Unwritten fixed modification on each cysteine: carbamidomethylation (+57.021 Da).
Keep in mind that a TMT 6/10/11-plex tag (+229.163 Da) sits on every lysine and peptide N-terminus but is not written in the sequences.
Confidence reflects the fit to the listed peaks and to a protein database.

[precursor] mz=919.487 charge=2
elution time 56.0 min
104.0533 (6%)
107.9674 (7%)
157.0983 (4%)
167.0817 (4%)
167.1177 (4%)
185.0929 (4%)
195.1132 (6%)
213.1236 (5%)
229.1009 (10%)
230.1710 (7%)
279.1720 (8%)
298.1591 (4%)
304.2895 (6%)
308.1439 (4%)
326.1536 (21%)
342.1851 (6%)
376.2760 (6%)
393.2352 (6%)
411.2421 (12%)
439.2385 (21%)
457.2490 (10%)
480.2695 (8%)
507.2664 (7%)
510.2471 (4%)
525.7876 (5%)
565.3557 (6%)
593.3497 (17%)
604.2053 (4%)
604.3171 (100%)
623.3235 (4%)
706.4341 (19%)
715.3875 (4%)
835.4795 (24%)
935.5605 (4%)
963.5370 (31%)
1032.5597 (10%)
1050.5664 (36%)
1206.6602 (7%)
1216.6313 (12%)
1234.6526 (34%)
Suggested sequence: YSILEQSPSPPMLF (confidence 0.99)
Modifications: only the fixed ones | Share of listed intensity explained: 85% | Bonds covered: 10 of 13 | Species: Rattus norvegicus | Precursor neutral mass: 1836.959 Da | Termini: one end was not made by the enzyme | Residues whose order the peaks leave open: P8-S9, P11-M12, L13-F14
Peaks accounted for:
104.05 → immonium M
157.10 → int(SP-CO)
167.08 → int(SP-H2O)
167.12 → int(PP-CO)
185.09 → int(SP)
195.11 → int(PP)
229.10 → int(PM)
230.17 → tag ion
279.17 → y2
326.15 → int(PPM)
342.19 → int(PML)
393.24 → b1
439.24 → int(PPML)
480.27 → b2
507.27 → y4
565.36 → a3
593.35 → b3
604.32 → y5
623.32 → int(PSPPML)
706.43 → b4
835.48 → b5
963.54 → b6
1032.56 → b7-H2O
1050.57 → b7
1206.66 → a9
1216.63 → b9-H2O
1234.65 → b9

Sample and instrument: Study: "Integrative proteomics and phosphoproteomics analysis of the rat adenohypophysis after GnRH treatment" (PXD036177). The sample was prepared from Rattus norvegicus. Sample conditions: material: adenohypophysis; multiplexed conditions: negative control and GnRH (gonadorelin) treated. Proteolysis was carried out with trypsin. Measured on Q Exactive HF (HCD).